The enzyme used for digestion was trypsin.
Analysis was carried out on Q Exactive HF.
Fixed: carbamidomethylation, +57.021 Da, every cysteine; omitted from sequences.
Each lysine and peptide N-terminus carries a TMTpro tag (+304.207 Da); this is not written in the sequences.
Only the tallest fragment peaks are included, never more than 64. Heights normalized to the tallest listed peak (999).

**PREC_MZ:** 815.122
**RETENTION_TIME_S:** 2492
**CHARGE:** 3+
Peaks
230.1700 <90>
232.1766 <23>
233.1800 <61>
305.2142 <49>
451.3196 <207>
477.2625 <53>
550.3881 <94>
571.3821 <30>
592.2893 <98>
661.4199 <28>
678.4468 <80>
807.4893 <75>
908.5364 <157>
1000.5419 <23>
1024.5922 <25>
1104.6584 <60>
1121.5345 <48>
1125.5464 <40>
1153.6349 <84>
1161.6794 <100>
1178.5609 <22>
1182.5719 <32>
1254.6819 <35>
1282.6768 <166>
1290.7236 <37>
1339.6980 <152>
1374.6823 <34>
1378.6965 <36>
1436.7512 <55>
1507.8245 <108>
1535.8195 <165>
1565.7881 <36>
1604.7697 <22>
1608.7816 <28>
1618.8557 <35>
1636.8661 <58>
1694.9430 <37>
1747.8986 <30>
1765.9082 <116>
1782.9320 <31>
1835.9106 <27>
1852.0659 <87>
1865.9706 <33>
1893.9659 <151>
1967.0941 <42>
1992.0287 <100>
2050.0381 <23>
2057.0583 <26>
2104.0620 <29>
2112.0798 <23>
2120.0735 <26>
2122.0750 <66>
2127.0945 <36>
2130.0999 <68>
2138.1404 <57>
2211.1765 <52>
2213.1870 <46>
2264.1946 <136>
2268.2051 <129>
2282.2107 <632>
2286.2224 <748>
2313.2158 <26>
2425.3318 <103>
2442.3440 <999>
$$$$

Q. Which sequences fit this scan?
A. GDDKEEGPVTEQVK
Certainty: 0.99

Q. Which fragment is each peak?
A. 305.21 -> tag ion | 451.32 -> y1 | 477.26 -> b2 | 550.39 -> y2 | 592.29 -> b3 | 661.42 -> y3-NH3 | 678.45 -> y3 | 807.49 -> y4 | 908.54 -> y5 | 1024.59 -> b4 | 1104.66 -> y7 | 1153.63 -> b5 | 1161.68 -> y8 | 1254.68 -> a6 | 1282.68 -> b6 | 1290.72 -> y9 | 1339.70 -> b7 | 1436.75 -> b8 | 1507.82 -> a9 | 1535.82 -> b9 | 1618.86 -> b10-H2O | 1636.87 -> b10 | 1747.90 -> b11-H2O | 1765.91 -> b11 | 1852.07 -> y11 | 1865.97 -> a12 | 1893.97 -> b12 | 1967.09 -> y12

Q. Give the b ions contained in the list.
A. b2, b3, b4, b5, b6, b7, b8, b9, b10, b11 and b12.

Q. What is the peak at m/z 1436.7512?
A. m/z 1436.7512, ion b8, the first 8 residues (GDDKEEGP), charge 1+.

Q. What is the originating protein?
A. Ataxin 2-like (Atxn2l, A0A0G2JYE0), residues 639 to 652 (other genes whose proteins hold it: 1).